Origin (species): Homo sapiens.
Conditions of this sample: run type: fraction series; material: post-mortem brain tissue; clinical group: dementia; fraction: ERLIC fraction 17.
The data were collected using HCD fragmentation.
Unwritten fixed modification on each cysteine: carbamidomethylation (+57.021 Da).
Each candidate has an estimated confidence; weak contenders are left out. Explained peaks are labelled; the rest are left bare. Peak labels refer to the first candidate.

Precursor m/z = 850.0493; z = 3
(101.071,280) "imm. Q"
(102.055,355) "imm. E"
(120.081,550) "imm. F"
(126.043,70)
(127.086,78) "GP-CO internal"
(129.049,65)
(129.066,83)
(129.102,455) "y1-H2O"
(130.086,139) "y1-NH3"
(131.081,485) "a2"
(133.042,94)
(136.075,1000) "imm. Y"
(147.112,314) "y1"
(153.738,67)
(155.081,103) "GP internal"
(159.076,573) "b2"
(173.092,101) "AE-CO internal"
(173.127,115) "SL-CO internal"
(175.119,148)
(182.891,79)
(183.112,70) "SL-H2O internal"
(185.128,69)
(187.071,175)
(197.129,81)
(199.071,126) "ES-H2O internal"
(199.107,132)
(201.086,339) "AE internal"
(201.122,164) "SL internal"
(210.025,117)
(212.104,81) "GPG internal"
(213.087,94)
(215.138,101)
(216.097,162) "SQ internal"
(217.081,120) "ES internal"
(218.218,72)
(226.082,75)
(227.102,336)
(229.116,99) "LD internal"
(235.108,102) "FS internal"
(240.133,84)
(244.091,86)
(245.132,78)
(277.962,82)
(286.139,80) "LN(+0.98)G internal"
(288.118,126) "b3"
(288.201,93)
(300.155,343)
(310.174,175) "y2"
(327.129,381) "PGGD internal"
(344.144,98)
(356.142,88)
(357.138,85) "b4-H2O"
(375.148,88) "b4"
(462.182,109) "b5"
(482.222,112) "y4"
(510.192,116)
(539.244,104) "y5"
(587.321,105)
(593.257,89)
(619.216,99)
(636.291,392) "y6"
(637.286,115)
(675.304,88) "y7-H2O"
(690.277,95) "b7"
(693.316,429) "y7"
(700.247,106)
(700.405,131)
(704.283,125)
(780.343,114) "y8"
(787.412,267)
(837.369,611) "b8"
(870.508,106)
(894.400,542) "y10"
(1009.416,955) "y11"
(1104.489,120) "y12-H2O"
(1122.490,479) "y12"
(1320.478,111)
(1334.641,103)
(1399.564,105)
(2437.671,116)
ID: SAESSLDFSQSSSLLN(+0.98)GGSGPGGDYK
Confidence: 99%
Chemical formula: C106H162N28O45; Theoretical neutral mass: 2547.1249 Da; Precursor mass error: +0.5 ppm; Intensity explained: 71%; Bonds covered: 16 of 25; Species: Homo sapiens; Precursor neutral mass: 2547.126 Da; Order taken from the database: S1-A2, L6-D7, S9-L14, G23-D24